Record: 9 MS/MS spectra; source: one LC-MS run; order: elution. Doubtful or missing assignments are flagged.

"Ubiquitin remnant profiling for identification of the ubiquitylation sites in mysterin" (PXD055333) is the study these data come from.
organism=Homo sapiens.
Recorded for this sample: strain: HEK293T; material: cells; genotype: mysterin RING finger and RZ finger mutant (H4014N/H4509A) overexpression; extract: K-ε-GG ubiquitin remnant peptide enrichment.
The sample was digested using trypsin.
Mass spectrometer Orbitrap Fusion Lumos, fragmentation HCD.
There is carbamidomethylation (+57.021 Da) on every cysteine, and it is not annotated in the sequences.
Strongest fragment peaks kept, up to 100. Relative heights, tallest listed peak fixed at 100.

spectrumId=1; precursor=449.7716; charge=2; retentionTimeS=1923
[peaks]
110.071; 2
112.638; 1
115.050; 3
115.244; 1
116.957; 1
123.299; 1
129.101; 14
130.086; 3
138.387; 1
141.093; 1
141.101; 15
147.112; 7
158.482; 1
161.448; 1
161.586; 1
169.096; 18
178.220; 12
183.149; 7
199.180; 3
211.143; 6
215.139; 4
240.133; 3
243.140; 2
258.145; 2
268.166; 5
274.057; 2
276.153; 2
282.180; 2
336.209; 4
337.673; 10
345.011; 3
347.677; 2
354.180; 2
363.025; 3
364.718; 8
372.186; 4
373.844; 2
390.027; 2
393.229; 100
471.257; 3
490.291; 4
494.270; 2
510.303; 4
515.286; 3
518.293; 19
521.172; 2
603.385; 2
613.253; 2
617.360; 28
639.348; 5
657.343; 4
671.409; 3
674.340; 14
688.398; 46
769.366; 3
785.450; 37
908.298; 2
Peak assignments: y1 +K = 147.112, y2 +E = 276.153, y3 +K(+114.04) = 518.293, y4 +V = 617.360, y5 +A = 688.398, y6 +P = 785.450, y6++ = 393.229, b2 +IP = 211.143, b3 +A = 282.180, y1-H2O = 129.101, y1-NH3 = 130.086, y2-H2O = 258.145, a2 = 183.149, internal PA-CO = 141.101, internal PA = 169.096, internal PAV = 268.166, internal K(+114.04)E = 372.186, internal VK(+114.04)E = 471.257, internal PAVK(+114.04) = 510.303, internal PAVK(+114.04)E = 639.348
Peptide call: IPAVK(+114.04)EK
Confidence: 99%
Not ruled out: none
Mods: a diglycine remnant of ubiquitin on K5; Theoretical neutral mass: 897.5284 Da; Precursor mass error: +0.3 ppm; Source protein: Heat shock 70 kDa protein 4 (HSPA4, P34932); Protein positions: 347-353; Species: Homo sapiens; Order not shown by the fragments: none

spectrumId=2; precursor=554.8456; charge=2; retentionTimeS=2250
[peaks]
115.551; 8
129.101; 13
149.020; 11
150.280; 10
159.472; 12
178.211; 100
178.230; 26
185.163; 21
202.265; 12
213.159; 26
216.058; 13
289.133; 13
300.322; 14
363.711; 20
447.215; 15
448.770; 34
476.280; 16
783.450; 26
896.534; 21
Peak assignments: y3 +SK(+114.04)K = 476.280, y5++ +HI = 363.711, y6 +G = 783.450, y7 +I = 896.534, y7++ = 448.770, b2 +VL = 213.159, y1-H2O = 129.101, a2 = 185.163
Peptide call: VLIGHISK(+114.04)K
Confidence: 95%
Not ruled out: none
Mods: a diglycine remnant of ubiquitin on K8; Theoretical neutral mass: 1107.6764 Da; Precursor mass error: +0.2 ppm; Source protein: General transcription factor 3C polypeptide 4 (GTF3C4, Q9UKN8); Protein positions: 729-737; Species: Homo sapiens; Order not shown by the fragments: V1-L2, H5-I6, S7-K9

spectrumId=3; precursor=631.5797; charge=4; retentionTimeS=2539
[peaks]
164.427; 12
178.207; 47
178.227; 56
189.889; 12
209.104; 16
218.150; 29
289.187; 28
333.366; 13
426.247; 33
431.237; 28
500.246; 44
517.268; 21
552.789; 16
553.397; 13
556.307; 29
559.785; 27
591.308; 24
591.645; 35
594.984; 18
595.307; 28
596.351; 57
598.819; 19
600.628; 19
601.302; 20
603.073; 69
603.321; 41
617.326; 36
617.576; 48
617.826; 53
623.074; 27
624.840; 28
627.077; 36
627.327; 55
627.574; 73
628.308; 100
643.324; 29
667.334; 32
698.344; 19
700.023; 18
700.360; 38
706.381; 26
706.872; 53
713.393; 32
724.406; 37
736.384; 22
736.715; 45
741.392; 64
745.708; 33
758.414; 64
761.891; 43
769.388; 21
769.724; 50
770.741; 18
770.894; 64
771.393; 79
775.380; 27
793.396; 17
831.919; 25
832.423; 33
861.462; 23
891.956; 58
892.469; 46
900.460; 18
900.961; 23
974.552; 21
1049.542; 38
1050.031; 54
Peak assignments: y2 +AK = 218.150, y3 +A = 289.187, y4 +H = 426.247, y6 +AV = 596.351, y7 +Q = 724.406, y8 +H = 861.462, y8++ = 431.237, y9 +L = 974.552, y10++ +H = 556.307, y11++ +H = 624.840, y12++ +Y = 706.381, y13++ +E = 770.894, y14++ +K(+114.04) = 891.956, y14+++ = 594.984, b4 = 500.246, b5 +Q = 628.308, b6 +I = 741.392, b11++ = 775.380, b12++ +L = 831.919, b13++ +H = 900.460, b13+++ = 600.628, b14+++ +Q = 643.324, b16++ +AV = 1049.542, b16+++ = 700.023, b17+++ +H = 745.708, b18+++ +A = 769.388, y13-H2O++ = 761.891, b10-NH3++ = 698.344, a6 = 713.393, prec-H2O++++ = 627.077, prec-NH3++++ = 627.327, internal HA = 209.104, prec-NH3++++ iso1 = 627.574, b16+++ iso1 = 700.360, b18+++ iso1 = 769.724, y13++ iso1 = 771.393, b12++ iso1 = 832.423, b13++ iso1 = 900.961
Peptide call: DRVEQIK(+114.04)EYHHLHQAVHAAK
Confidence: 99%
Not ruled out: none
Mods: a diglycine remnant of ubiquitin on K7; Theoretical neutral mass: 2522.2891 Da; Precursor mass error: +0.2 ppm; Source protein: E3 ubiquitin-protein ligase RNF213 (RNF213, Q63HN8); Protein positions: 1338-1357; Species: Homo sapiens; Order not shown by the fragments: D1-E4, A15-V16, A19-K20

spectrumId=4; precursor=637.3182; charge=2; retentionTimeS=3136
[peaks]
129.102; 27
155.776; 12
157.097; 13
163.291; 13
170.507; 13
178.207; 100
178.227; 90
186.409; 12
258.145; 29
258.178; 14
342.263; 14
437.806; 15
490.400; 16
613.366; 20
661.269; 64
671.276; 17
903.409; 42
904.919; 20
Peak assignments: y6 = 661.269, y7 +K(+114.04) = 903.409, b2 +GV = 157.097, b3 +T = 258.145, b5 +IK(+114.04) = 613.366, a2 = 129.102
Peptide call: GVTIK(+114.04)PTVDDD
Confidence: 90%
Not ruled out: none
Mods: a diglycine remnant of ubiquitin on K5; Theoretical neutral mass: 1272.6198 Da; Precursor mass error: +1.6 ppm; Order not shown by the fragments: G1-V2, P6-D11

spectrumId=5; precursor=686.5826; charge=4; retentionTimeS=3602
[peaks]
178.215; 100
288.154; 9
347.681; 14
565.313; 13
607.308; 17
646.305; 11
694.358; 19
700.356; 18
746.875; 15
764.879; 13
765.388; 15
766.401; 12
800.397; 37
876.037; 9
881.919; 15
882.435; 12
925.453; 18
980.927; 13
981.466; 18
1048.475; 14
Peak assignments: y10++ = 607.308, y12++ +SV = 700.356, y13++ +E = 764.879, y14++ +A = 800.397, y15++ +Y = 881.919, y16++ +S = 925.453, b5 = 565.313, b6 +E = 694.358, b6++ = 347.681, b7 +A = 765.388, b9 +ES = 981.466
Peptide call: HVSIQEAESYAESVGAKHYHTSAK(+114.04)
Confidence: 55%
Not ruled out: HVSIQEAESYAESVGAK(+114.04)HYHTSAK (35%)
Source protein: Ras-related protein Rab-21 (RAB21, Q9UL25); Protein positions: 141-164; Species: Homo sapiens

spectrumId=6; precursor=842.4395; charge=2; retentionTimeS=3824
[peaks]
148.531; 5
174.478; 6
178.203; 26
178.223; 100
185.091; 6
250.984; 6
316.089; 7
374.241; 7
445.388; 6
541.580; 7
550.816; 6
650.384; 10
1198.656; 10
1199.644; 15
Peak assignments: y3 +QVK = 374.241, y5 +YL = 650.384, y10 = 1198.656
Peptide call: GADK(+114.04)SSNFLYLQVK
Confidence: 60%
Not ruled out: none

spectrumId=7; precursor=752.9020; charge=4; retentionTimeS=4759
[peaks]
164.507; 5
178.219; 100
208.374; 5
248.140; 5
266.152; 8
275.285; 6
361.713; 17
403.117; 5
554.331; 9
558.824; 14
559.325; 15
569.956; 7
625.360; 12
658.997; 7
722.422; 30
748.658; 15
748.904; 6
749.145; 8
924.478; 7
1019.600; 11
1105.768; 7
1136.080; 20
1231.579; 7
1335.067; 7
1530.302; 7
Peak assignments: y6 = 554.331, y7 +A = 625.360, y8 +P = 722.422, y8++ = 361.713, y11 +PSL = 1019.600, y12++ +P = 558.824, a2 = 248.140, internal PPA = 266.152, y12++ iso1 = 559.325
Peptide call: QFFLQFHFKM(+15.99)EKPPAPPSLPAGPPGVK
Confidence: 60%
Not ruled out: none

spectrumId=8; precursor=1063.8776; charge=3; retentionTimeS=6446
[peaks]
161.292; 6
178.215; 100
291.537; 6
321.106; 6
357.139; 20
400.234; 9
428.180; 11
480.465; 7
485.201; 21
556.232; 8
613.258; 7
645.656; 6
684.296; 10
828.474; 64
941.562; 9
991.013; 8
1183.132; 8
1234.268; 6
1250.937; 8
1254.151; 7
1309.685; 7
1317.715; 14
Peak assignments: y4 = 400.234, y8 = 828.474, y9 +L = 941.562, y26++ = 1317.715, b4 = 357.139, b5 +A = 428.180, b6 +G = 485.201, b7 +A = 556.232, b8 +G = 613.258, b9 +A = 684.296
Peptide call: (+42.01)-GEAGAGAGASGGPEASPEAEVVK(+114.04)LLPFLAPGAR
Confidence: 90%
Not ruled out: none
Mods: acetylation on the N-terminus and a diglycine remnant of ubiquitin on K23; Theoretical neutral mass: 3188.6102 Da; Precursor mass error: +0.2 ppm; Source protein: Protein HGH1 homolog (HGH1, Q9BTY7); Protein positions: 2-34; Species: Homo sapiens; Order not shown by the fragments: G1-G4, S10-L24, P26-A29, P30-R33

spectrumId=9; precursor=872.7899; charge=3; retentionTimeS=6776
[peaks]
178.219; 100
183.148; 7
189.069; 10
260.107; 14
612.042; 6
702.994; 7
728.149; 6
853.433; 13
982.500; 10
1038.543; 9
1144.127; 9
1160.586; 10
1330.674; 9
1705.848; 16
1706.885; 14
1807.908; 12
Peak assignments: y10 = 1160.586, y12 +AV = 1330.674, y15 +PMF = 1705.848, y15++ = 853.433, y19++ = 1038.543, b2 +GM = 189.069, b3 +A = 260.107
Peptide call: GMAAPIIGVTPMFAVCFFGFGLGKK
Confidence: 90%
Not ruled out: none
Mods: only the fixed ones; Theoretical neutral mass: 2615.3467 Da; Precursor mass error: +0.5 ppm; Source protein: Mitochondrial carnitine/acylcarnitine carrier protein (SLC25A20, O43772); Protein positions: 74-98; Species: Homo sapiens; Order not shown by the fragments: G1-M2, A4-I6, I7-T10, P11-F13, A14-V15, C16-K25